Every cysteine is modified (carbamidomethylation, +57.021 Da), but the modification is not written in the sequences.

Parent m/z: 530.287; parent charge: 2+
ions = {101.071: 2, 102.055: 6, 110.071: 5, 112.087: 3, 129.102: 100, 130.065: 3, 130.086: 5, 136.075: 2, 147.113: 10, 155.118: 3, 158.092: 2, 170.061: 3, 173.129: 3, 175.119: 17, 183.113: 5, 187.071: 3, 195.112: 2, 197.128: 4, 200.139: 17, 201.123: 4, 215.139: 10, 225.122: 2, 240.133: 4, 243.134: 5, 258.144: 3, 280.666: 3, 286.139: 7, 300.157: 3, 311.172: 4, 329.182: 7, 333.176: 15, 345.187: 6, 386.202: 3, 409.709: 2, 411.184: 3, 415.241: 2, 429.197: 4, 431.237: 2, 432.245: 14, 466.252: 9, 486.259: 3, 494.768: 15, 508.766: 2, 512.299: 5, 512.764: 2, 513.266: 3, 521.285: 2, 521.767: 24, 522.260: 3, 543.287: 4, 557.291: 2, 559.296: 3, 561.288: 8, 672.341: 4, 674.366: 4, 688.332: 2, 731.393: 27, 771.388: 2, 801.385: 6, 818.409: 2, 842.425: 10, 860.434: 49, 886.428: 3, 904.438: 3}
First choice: AKEGIEVGEK (99%)
Modified residues: none | Explained intensity: 69% | Cleavages seen: 8 of 9 | From protein: Periaxin (Prx, O55103) | Position in protein: 1250-1259 | Observed mass: 1058.559 Da | Stretches of unproven order: G8-E9
Peak labels:
- 102.055: immonium E
- 129.102: y1-H2O
- 130.086: y1-NH3
- 147.113: y1
- 183.113: b2-NH3
- 187.071: int. EG
- 200.139: b2
- 215.139: int. IE-CO
- 225.122: int. IE-H2O
- 243.134: int. IE
- 258.144: y2-H2O
- 286.139: int. EVG
- 300.157: int. EGI
- 311.172: b3-H2O
- 329.182: b3
- 333.176: y3
- 386.202: b4
- 429.197: int. EGIE
- 432.245: y4
- 486.259: y9-NH3++
- 494.768: y9++
- 521.285: parent-H2O++
- 561.288: y5
- 674.366: y6
- 731.393: y7
- 842.425: y8-H2O
- 860.434: y8

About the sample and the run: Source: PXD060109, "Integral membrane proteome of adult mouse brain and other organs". The material is from Mus musculus. Sample conditions: genotype: wild type; material: lung; extract: integral membrane fraction (carbonate-extracted); time: adult. The sample was digested using trypsin.